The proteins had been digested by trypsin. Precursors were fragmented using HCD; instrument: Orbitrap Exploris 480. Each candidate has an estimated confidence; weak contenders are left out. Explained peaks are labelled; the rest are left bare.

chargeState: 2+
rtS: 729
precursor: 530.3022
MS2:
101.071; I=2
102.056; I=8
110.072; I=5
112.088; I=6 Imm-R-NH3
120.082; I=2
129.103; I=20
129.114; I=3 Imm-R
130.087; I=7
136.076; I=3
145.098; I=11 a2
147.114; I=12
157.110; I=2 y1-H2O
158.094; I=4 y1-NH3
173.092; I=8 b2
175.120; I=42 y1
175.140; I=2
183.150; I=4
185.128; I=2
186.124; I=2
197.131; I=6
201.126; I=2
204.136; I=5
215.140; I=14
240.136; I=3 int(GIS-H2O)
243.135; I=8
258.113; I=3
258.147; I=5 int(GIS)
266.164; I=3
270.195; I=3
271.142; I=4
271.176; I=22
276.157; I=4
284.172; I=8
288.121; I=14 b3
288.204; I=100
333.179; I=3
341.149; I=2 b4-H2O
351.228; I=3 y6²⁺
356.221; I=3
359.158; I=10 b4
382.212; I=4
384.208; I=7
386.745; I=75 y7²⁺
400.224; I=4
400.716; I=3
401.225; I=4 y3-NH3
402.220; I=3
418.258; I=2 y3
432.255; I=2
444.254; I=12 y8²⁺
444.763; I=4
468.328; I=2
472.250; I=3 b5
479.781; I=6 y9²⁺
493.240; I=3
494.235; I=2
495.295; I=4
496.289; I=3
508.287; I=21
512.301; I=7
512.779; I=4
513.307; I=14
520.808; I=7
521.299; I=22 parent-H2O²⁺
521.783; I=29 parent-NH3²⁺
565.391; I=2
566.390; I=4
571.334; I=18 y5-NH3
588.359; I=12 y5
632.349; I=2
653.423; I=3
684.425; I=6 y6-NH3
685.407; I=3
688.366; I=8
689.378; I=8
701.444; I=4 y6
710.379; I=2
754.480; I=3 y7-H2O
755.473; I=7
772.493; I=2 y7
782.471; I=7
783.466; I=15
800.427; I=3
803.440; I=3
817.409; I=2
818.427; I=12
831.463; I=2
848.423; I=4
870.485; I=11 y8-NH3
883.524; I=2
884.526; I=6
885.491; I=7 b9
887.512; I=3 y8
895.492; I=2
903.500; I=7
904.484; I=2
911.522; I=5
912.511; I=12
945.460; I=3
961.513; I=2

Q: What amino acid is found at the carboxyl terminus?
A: Arginine, i.e. R.

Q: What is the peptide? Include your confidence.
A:
1. TADALGISRR | very strong

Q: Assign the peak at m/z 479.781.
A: m/z 479.781 is labelled y9²⁺, which refers to the last 9 residues (ADALGISRR), charge 2+.

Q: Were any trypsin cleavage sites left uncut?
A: 1, on the C-terminal side of R9.

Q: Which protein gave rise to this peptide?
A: Sigma-54 dependent transcriptional regulator/response regulator (DVU_1419, Q72C65, Nitratidesulfovibrio vulgaris), residues 435 to 444.